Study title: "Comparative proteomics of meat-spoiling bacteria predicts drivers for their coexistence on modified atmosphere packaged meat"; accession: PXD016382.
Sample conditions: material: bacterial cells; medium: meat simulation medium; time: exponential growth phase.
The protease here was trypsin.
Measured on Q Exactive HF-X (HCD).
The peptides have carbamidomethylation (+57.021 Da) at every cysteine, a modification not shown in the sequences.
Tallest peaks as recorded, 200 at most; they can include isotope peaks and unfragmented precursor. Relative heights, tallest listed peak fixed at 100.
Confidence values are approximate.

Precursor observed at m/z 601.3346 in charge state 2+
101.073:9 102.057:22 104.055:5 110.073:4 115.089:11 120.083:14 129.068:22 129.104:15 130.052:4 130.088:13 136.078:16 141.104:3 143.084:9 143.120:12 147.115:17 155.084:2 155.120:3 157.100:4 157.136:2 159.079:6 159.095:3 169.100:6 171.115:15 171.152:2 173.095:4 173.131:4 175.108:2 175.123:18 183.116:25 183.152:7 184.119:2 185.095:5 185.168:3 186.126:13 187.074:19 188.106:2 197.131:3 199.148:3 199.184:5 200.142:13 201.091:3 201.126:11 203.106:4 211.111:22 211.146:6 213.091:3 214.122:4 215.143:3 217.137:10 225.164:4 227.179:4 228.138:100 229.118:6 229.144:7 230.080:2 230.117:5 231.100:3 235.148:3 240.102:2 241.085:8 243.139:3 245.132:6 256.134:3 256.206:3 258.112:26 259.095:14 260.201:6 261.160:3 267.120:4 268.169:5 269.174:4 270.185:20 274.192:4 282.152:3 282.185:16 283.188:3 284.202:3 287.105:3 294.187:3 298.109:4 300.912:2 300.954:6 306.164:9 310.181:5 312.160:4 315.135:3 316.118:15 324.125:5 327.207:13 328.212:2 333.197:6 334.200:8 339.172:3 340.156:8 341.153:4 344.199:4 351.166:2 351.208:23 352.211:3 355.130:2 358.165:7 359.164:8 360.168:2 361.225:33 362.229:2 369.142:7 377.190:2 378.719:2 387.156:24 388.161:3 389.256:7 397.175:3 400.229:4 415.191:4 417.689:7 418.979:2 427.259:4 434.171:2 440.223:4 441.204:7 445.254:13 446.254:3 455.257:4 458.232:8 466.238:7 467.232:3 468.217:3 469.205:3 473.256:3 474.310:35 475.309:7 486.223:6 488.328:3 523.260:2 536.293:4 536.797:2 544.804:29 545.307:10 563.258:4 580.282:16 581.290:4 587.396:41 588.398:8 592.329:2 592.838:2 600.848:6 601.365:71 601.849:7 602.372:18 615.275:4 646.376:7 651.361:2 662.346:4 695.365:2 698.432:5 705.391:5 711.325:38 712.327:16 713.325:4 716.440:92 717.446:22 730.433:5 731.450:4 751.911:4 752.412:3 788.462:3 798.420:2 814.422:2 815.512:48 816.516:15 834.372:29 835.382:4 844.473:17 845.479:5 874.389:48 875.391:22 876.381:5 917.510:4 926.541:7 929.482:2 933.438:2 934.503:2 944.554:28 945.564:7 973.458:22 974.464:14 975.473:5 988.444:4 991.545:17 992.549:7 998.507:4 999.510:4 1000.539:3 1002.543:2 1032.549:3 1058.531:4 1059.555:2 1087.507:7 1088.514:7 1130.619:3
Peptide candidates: {"AGEEVEIISVR": "high, 99%"}
Modifications: none
Formula: C51H88N14O19
Mass error: +16.3 ppm
Matched intensity: 31%
Cleavages seen: 10 of 10
Source protein: Glycosyltransferase family 4 protein (CNY62_02900, A0A1D2KXV3)
Organism: Brochothrix thermosphacta
Observed mass: 1200.655 Da
Termini: one end was not made by the enzyme
Order not shown by the fragments: none
Peak annotations: 175.123 [y1]; 274.192 [y2]; 361.225 [y3]; 474.310 [y4]; 587.396 [y5]; 716.440 [y6]; 815.512 [y7]; 944.554 [y8]; 1130.619 [y10]; 129.068 [b2]; 258.112 [b3]; 387.156 [b4]; 486.223 [b5]; 615.275 [b6]; 344.199 [y3-17]; 698.432 [y6-18]; 926.541 [y8-18]; 240.102 [b3-18]; 369.142 [b4-18]; 468.217 [b5-18]; 101.073 [a2]; 230.117 [a3]; 359.164 [a4]; 458.232 [a5]; 592.329 [precursor-18^2]; 298.109 [internal GEE-18]; 316.118 [internal GEE]; 340.156 [internal EEV-18]; 358.165 [internal EEV]; 415.191 [internal GEEV]; 102.057 [E immonium]; 360.168 [a4 M+1]; 362.229 [y3 M+1]; 388.161 [b4 M+1]; 475.309 [y4 M+1]; 588.398 [y5 M+1]; 717.446 [y6 M+1]; 816.516 [y7 M+1]; 945.564 [y8 M+1]